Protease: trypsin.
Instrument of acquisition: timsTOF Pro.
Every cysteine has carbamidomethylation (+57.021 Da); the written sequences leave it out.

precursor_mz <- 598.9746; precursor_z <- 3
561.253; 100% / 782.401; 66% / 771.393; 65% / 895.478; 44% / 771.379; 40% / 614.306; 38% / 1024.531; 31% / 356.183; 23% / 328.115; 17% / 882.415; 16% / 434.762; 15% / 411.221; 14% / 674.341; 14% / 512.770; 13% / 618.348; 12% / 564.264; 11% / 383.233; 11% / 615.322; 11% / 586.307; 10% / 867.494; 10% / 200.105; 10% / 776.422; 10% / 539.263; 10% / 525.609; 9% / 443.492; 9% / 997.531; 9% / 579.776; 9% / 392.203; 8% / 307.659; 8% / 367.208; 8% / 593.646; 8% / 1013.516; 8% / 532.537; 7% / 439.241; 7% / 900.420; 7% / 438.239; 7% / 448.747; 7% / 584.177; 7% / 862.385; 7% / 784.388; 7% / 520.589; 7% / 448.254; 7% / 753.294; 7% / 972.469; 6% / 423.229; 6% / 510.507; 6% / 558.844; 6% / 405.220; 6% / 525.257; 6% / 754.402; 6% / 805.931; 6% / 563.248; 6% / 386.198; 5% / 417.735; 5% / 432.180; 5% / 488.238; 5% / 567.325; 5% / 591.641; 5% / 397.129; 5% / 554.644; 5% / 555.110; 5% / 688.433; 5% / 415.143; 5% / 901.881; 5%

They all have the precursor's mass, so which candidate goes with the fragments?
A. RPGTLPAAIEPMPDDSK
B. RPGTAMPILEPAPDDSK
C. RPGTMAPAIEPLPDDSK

RPGTMAPAIEPLPDDSK, choice C.

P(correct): 99%
Fragment ions: 307.659 (b6++); 328.115 (int PDD); 356.183 (b7++); 386.198 (y7++); 415.143 (int PDDS); 439.241 (b9-H2O++); 512.770 (b10++); 525.257 (b5-H2O); 561.253 (y5); 614.306 (b6); 674.341 (y6); 754.402 (a8); 771.379 (y15++); 771.393 (y7); 782.401 (b8); 867.494 (a9); 882.415 (y8-H2O); 895.478 (b9); 900.420 (y8); 1013.516 (y9); 1024.531 (b10)